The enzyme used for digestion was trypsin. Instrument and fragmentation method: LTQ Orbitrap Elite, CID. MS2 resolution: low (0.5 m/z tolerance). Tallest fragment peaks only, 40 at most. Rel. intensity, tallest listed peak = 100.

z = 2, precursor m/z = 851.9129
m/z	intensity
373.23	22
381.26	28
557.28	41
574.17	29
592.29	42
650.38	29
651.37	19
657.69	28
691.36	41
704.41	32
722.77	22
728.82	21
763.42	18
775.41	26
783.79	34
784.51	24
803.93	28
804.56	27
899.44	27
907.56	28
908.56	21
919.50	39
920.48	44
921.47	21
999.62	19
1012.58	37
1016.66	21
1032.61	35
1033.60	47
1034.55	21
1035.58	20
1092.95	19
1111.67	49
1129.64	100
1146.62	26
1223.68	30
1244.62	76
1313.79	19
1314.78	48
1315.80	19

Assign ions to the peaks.
373.23 (y3-NH3) | 557.28 (b5-NH3) | 574.17 (b5) | 592.29 (y5) | 691.36 (y6) | 804.56 (y7) | 899.44 (b8) | 1012.58 (b9) | 1032.61 (y9) | 1111.67 (b10) | 1129.64 (y10) | 1244.62 (y11) | 1313.79 (b12)

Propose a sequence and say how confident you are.
[-17.0265]-QFSIDPDLLVDSENK (0.98)

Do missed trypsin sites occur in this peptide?
Missed sites: 0.

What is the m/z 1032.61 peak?
m/z 1032.61 is y9: the last 9 residues (DLLVDSENK), charge 1+.